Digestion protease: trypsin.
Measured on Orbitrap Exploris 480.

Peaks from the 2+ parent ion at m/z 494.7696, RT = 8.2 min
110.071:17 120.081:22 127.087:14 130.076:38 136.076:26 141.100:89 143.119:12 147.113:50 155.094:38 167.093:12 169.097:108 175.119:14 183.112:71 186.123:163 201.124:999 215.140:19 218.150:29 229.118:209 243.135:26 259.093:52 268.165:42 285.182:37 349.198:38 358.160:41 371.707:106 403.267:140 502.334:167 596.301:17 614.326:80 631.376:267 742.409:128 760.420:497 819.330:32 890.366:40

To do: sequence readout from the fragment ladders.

The precursor sits at m/z 494.7696 with charge 2+, so the neutral mass is 987.525 Da.

Start at 19.018 (water plus a proton) and follow the y series from the C-terminus:
y1 147.113: +128.095 = K
y2 218.150: +71.037 = A
y3 403.267: +185.117 = K(+57.02)
y4 502.334: +99.067 = V
y5 631.376: +129.042 = E
y6 760.420: +129.044 = E
From the end of the y ladder to the whole peptide (MH+): 228.11 = a gap (could be D + L/I, or E + V, or M + P, in either order)

Here is the b series, read from the N-terminus and starting from a proton (1.007):
b2 229.118: +228.111 = a gap (could be D + L/I, or E + V, or M + P, in either order)
b3 358.160: +129.042 = E

These singly charged ions give only part of the sequence: <gap 228.111>EEVK(cam)AK.

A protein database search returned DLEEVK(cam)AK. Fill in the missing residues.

- DL: calculated 228.111, observed 228.111
Whole peptide: calculated 987.524 Da, measured 987.525.

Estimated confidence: probable
Runners-up: DLEEVKQK [unlikely]
Matched peaks (best match): [(201.12, "a2"), (760.42, "y6"), (631.38, "y5"), (229.12, "b2"), (502.33, "y4"), (403.27, "y3"), (742.41, "y6-18"), (371.71, "y6-18^2"), (259.09, "internal EE"), (147.11, "y1"), (358.16, "b3"), (218.15, "y2"), (243.14, "internal LE"), (215.14, "internal LE-28")]